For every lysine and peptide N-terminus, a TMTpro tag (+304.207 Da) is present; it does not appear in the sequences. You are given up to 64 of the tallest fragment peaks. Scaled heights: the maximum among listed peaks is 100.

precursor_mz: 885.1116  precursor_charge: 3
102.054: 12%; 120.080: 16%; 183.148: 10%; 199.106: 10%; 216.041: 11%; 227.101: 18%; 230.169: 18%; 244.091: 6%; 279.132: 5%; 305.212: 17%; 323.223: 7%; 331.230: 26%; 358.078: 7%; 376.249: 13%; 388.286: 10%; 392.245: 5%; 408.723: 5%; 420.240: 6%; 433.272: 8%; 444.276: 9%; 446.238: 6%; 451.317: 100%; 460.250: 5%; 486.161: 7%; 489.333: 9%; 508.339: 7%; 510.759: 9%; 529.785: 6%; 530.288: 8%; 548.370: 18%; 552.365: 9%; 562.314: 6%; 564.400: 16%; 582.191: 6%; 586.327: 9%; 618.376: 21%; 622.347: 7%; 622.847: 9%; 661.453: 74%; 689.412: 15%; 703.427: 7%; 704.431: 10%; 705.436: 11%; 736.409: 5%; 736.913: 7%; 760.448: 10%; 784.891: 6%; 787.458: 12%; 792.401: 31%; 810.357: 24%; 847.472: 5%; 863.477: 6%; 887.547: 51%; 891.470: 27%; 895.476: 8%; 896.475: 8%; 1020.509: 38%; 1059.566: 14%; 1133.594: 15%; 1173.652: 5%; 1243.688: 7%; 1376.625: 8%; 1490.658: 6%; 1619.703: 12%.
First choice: QETEVELY[Phospho]NEFPEPIK (confidence 0.99)
Elemental formula: C105[13C]14H184N21[15N]4O40P; Share of listed intensity explained: 59%; Backbone bonds with an ion: 13 of 15; Residues the ladder does not order: T3-E4, P12-E13
Ion assignments: 102.054 imm. E; 120.080 imm. F; 199.106 internal-PE-CO; 216.041 imm. Y(ph); 227.101 internal-PE; 244.091 internal-NE; 305.212 cleaved tag; 331.230 y(3) 2+; 358.078 internal-Y[Phospho]N; 433.272 b(1); 444.276 y(5) 2+; 451.317 y(1); 486.161 internal-ELY[Phospho]; 562.314 b(2); 564.400 y(2); 661.453 y(3); 792.401 b(4); 863.477 a(5); 887.547 y(5); 891.470 b(5); 1020.509 b(6); 1133.594 b(7); 1376.625 b(8); 1490.658 b(9); 1619.703 b(10)

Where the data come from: Experimental condition: fraction: 5. Proteins were digested with trypsin. Fragmented using HCD.